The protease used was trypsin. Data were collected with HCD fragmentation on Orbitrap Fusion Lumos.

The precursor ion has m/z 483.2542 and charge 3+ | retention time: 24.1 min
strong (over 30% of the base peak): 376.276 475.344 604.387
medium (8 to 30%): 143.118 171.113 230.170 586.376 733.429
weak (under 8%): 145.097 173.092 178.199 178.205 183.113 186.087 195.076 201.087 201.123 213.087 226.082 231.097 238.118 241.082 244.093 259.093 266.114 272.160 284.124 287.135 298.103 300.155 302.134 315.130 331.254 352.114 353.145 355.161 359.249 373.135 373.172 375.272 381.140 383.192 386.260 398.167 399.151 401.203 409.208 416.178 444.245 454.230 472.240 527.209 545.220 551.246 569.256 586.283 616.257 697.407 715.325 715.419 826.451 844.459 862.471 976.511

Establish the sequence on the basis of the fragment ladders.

Precursor at m/z 483.2542 and 3+, hence neutral mass 1446.741 Da.

For the y series, read from the C-terminus and start from water plus a proton (19.018):
y1 376.276: +357.258 = K(+229.16)
y2 475.344: +99.068 = V
y3 604.387: +129.043 = E
y4 733.429: +129.042 = E
y5 862.471: +129.042 = E
y6 976.511: +114.040 = N
The whole peptide (MH+) lies 471.24 above the last y ion, matching a stretch of undetermined residues

The b ions, taken from the N-terminus, build up from a proton (1.007):
b2 171.113: +170.106 = a gap (could be A + V, or G + L/I, in either order)
b3 300.155: +129.042 = E
b4 401.203: +101.048 = T
b5 472.240: +71.037 = A
b6 586.283: +114.043 = N
b7 715.325: +129.042 = E

From these steps alone: <gap 170.106>ETANEEEVK[+229.1629].

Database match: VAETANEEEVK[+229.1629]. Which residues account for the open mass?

The gap of 170.106 is VA, calculated 170.106.
Calculated mass 1446.740 Da; observed 1446.741 Da.

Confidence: confident, 99%
Fragment annotation: a2 = 143.118, int TA-CO = 145.097, b2 = 171.113, int TA = 173.092, int AN = 186.087, int AE = 201.087, int ET-H2O = 213.087, int NE-H2O = 226.082, tag ion = 230.170, int ET = 231.097, int EE-H2O = 241.082, int NE = 244.093, int EE = 259.093, a3 = 272.160, int AET-H2O = 284.124, int TAN = 287.135, b3 = 300.155, int AET = 302.134, int ANE = 315.130, y1-NH3 = 359.249, int NEE = 373.135, int AETA = 373.172, y1 = 376.276, b4-H2O = 383.192, b4 = 401.203, int ETAN = 416.178, a5 = 444.245, b5-H2O = 454.230, b5 = 472.240, y2 = 475.344, b6-NH3 = 569.256, b6 = 586.283, y3-H2O = 586.376, y3 = 604.387, b7 = 715.325, y4-H2O = 715.419, y4 = 733.429, y5-H2O = 844.459, y5 = 862.471, y6 = 976.511